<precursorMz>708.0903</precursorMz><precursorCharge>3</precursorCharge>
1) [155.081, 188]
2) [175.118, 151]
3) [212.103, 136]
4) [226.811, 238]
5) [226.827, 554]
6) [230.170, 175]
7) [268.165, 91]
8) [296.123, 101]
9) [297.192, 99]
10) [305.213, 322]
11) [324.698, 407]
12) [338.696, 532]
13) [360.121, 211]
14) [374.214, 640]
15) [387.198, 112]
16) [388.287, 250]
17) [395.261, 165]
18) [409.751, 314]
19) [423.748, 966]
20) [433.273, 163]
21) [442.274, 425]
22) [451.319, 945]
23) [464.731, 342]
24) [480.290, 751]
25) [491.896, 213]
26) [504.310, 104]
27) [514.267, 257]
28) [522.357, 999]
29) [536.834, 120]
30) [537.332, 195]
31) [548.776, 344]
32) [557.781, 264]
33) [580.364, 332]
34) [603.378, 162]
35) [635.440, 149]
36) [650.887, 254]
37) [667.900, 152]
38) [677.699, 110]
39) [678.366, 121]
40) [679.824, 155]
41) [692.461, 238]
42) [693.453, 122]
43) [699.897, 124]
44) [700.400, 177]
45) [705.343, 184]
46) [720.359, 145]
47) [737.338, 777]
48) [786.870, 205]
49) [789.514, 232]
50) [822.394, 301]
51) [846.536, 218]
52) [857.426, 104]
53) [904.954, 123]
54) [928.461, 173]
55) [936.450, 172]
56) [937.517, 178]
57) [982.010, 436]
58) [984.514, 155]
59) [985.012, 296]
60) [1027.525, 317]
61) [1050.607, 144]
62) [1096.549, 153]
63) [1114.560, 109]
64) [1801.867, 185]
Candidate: [TMTpro]-HPHAVLLLDEIEK[TMTpro] [99%]
Modifications: a TMTpro tag on the N-terminus and a TMTpro tag on K13
Molecular formula: C85[13C]14H162N20[15N]4O26
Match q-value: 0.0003
Measured neutral mass: 2121.249 Da
Order not shown by the fragments: P2-H3
Annotated peaks: 423.748 = b5++, 451.319 = y1, 480.290 = b6++, 374.214 = b4++, 338.696 = b3++, 442.274 = b1, 580.364 = y2, 305.213 = intact tag, 650.887 = b9++, 937.517 = y5, 1050.607 = y6, 693.453 = y3, 536.834 = b7++
Looks chimeric with: [TMTpro]-HYDHAVSPM[Oxidation]DVALDIGPGLAK[TMTpro] [z=4] - 522.357 = y2, 635.440 = y3, 692.461 = y4, 720.359 = b3, 789.514 = y5, 846.536 = y6, 857.426 = b4, 928.461 = b5, 1027.525 = b6, 1114.560 = b7

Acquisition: Proteolysis was carried out with trypsin. Instrument used: Orbitrap Fusion Lumos.